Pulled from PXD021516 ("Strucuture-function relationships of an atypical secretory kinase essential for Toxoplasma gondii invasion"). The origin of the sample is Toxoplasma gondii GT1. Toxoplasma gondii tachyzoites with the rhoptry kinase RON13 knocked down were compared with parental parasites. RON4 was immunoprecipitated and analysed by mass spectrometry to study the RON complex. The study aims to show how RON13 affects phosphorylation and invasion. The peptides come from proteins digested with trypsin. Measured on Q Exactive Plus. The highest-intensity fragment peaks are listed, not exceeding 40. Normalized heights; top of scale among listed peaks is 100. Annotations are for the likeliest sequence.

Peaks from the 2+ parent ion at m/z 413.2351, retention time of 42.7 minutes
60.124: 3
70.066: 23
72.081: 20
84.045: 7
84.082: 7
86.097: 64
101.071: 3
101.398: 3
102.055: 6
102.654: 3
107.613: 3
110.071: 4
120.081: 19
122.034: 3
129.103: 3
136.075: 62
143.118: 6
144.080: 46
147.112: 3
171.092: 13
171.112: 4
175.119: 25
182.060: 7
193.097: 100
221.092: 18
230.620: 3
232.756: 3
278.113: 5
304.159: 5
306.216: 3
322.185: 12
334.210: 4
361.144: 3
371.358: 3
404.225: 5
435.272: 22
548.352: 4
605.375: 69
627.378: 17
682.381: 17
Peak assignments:
y1 +R	175.119
y2 +F	322.185
y3 +L	435.272
y4 +L	548.352
y5 +G	605.375
b2 +GY	221.092
b3 +G	278.113
a2	193.097
p-H2O 2+	404.225
internal GL-CO	143.118
internal GL	171.112
immonium L/I	86.097
immonium F	120.081
immonium Y	136.075
Possible identities:
#1 GYGLLFR | 99%
Mods: none
Molecular formula: C40H60N10O9
Monoisotopic mass: 824.4545 Da
Error: +1.4 ppm
Matched intensity: 66%
Protein match: Lipase (TGGT1_262400, S7WDX0)
Neutral mass: 824.456 Da